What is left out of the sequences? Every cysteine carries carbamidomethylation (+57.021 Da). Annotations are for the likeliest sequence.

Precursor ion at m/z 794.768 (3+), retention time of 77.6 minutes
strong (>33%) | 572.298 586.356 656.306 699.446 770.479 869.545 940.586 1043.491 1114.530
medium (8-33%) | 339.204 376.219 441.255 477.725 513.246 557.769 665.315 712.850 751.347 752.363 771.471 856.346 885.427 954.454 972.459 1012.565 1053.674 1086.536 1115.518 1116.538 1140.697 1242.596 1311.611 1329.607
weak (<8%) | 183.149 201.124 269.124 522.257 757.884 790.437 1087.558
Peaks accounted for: y3 +QTK (376.219), y5 +PL (586.356), y6 +L (699.446), y7 +A (770.479), y8 +V (869.545), y9 +A (940.586), y10 +L (1053.674), y11 +S (1140.697), b3 +(+43.01)-IQR (441.255), b4 +M (572.298), b7 +PSE (885.427), b8 +S (972.459), b9 +A (1043.491), b9²⁺ (522.257), b10 +A (1114.530), b10²⁺ (557.769), b11 +Q (1242.596), b12 +S (1329.607), b12²⁺ (665.315), b8-H2O (954.454), b8-H2O²⁺ (477.725), b9-H2O²⁺ (513.246), b12-H2O (1311.611), b12-H2O²⁺ (656.306), b13-H2O²⁺ (712.850), a10 (1086.536), internal SL (201.124), internal PLQ (339.204)
First choice: (+43.01)-IQRMPSESAAQSLAVALPLQTK
Assignment confidence: high, 99%
Modifications: carbamylation on the N-terminus
Chemical formula: C102H176N30O33S
Calculated monoisotopic mass: 2381.2737 Da
Share of listed intensity explained: 84%
Backbone bonds with an ion: 14 of 21
Taxon: Homo sapiens
Neutral mass: 2381.282 Da
Stretches of unproven order: I1-R3, P5-E7, P18-L19, Q20-K22

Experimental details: organism=Homo sapiens. The sample: strain: U2OS; treatment: hydroxyurea; time: 2 h; extract: His10-SUMO-2 conjugate purification (denaturing). The digesting enzyme was trypsin. Fragmentation was done with HCD.